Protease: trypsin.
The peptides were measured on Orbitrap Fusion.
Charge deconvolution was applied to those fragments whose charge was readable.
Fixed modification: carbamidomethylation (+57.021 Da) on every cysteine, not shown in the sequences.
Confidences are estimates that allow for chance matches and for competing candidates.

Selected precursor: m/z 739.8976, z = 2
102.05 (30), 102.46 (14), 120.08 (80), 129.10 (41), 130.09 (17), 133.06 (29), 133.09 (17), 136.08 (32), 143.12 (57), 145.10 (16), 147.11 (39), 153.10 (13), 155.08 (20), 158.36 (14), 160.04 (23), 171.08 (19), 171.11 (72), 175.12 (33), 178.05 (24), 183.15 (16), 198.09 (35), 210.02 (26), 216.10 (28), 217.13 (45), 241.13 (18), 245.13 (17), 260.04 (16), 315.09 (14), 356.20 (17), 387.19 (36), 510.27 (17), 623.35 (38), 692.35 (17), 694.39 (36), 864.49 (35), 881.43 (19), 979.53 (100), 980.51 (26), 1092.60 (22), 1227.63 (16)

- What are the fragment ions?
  {"y1 +R": 175.12, "y4 +TFS": 510.27, "y5 +L": 623.35, "y6 +A": 694.39, "y8 +GL": 864.49, "y9 +D": 979.53, "y10 +I": 1092.60, "b2 +VA": 171.11, "b4 +TD": 387.19, "y2-NH3": 245.13, "b2-H2O": 153.10, "a2": 143.12, "imm F": 120.08}

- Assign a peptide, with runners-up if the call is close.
  VATDIDGLALTFSR
Match probability: 0.99

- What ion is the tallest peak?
  The annotation at m/z 979.53 is y9, which stands for the last 9 residues (DGLALTFSR), charge 1+.